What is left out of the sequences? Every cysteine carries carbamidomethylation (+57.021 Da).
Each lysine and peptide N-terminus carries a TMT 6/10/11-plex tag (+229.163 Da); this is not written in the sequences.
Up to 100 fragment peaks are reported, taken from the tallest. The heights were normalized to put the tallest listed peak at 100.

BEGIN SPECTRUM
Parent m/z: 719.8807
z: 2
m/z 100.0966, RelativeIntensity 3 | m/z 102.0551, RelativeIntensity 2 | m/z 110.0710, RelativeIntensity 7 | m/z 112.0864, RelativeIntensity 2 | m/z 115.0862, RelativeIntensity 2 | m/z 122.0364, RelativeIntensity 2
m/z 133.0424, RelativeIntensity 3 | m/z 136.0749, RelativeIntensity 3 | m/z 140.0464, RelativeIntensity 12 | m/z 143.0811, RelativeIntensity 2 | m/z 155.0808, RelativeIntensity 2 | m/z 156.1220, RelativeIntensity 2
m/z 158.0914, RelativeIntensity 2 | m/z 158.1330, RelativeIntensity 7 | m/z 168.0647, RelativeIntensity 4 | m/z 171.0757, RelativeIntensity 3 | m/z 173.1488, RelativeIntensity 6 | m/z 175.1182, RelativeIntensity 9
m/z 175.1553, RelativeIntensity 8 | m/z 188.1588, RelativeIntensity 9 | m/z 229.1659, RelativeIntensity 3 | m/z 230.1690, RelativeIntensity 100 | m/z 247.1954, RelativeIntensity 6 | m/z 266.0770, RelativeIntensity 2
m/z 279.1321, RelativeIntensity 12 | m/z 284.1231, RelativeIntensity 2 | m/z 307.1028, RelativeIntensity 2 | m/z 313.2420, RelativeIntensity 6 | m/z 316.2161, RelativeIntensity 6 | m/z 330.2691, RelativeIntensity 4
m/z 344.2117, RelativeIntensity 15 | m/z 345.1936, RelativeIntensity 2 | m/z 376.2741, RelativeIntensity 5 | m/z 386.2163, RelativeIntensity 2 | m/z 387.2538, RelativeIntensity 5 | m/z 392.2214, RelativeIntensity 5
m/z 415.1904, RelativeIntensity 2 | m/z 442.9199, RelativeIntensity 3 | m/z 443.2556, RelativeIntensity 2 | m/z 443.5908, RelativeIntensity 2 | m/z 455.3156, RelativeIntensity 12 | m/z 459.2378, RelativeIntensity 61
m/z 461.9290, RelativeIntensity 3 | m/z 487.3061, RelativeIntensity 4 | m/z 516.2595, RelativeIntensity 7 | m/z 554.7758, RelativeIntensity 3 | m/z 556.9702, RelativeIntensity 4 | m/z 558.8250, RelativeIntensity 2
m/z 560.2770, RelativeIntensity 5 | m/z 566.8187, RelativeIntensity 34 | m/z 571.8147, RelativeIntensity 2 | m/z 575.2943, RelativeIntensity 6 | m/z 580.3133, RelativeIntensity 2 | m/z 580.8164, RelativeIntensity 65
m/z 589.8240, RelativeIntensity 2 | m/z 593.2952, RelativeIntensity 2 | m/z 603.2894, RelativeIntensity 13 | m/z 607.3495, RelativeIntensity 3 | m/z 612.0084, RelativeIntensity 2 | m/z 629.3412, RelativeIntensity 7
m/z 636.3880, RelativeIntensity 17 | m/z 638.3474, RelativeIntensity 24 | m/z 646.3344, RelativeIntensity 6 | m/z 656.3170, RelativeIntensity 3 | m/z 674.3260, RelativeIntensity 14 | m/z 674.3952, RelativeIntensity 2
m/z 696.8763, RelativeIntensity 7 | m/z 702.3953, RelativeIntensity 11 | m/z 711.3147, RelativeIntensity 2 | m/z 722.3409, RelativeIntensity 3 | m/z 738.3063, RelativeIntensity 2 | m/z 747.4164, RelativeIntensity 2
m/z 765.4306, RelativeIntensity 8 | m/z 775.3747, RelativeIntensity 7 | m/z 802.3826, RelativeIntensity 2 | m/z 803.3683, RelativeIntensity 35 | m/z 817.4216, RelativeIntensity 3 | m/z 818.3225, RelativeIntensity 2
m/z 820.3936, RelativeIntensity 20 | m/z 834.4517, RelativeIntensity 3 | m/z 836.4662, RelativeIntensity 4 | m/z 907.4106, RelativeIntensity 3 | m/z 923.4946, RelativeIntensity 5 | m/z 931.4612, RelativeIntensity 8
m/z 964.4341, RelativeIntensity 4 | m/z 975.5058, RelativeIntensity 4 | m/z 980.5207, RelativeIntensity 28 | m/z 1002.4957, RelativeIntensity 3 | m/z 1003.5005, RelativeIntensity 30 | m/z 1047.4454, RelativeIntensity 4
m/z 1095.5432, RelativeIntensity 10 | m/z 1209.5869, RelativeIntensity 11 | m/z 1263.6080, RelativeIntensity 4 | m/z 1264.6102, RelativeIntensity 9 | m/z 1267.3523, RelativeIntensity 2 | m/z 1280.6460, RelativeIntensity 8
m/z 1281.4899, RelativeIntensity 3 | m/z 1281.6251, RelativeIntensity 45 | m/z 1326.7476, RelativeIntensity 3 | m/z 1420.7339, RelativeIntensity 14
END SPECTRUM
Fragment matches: 279.1321 [y2+ +PY], 636.3880 [y3+ +K], 765.4306 [y4+ +E], 836.4662 [y5+ +A], 923.4946 [y6+ +S], 980.5207 [y7+ +G], 1095.5432 [y8+ +D], 344.2117 [b1+ +N], 459.2378 [b2+ +D], 516.2595 [b3+ +G], 603.2894 [b4+ +S], 674.3260 [b5+ +A], 803.3683 [b6+ +E], 580.8164 [b7++ +K], 629.3412 [b8++ +P], 747.4164 [y4-H2O+], 656.3170 [b5-H2O+], 571.8147 [b7-H2O++], 316.2161 [a1+], 575.2943 [a4+], 646.3344 [a5+], 775.3747 [a6+], 102.0551 [E immonium], 136.0749 [Y immonium], 230.1690 [intact tag]
Top candidate: NDGSAEKPY
Certainty: near certain, 99%
Lower-ranked matches: n/a
Modifications: only the fixed ones; Elemental formula: C57[13C]8H101N13[15N]2O21; Calculated monoisotopic mass: 1437.7506 Da; Precursor mass error: -2.6 ppm; Share of listed intensity explained: 49%; Organism: Nematostella vectensis; Measured neutral mass: 1437.747 Da; Residues whose order the peaks leave open: none

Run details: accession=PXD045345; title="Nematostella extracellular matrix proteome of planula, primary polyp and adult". The biological material was derived from Nematostella vectensis. Sample conditions: material: decellularized mesoglea (extracellular matrix). The sample was digested using trypsin. Mass spectrometer used: Q Exactive.